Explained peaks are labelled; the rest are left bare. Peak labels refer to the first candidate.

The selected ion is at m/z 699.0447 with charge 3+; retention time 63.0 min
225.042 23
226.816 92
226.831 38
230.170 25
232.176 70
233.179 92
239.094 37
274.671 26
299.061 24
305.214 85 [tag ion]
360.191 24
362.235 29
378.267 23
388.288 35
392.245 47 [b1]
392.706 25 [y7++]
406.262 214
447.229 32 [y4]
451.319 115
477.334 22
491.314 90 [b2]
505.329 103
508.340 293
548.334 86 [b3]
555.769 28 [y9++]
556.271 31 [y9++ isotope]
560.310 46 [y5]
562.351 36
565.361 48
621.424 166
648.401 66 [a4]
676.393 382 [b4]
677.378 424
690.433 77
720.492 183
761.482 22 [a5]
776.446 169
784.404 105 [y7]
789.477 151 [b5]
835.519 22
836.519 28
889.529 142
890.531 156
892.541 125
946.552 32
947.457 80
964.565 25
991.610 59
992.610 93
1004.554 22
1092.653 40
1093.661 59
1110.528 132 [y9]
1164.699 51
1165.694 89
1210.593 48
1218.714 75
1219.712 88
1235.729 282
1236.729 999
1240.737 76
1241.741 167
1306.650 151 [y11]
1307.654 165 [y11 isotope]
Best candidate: (tmtpro)-SVGQIPVYYSHLNTGR (firm)
Elemental formula: C88[13C]7H148N24[15N]2O27
Monoisotopic mass: 2094.1183 Da
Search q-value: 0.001
Observed mass: 2094.112 Da

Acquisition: The digestion used trypsin. Tandem mass spectra were obtained on Orbitrap Fusion Lumos.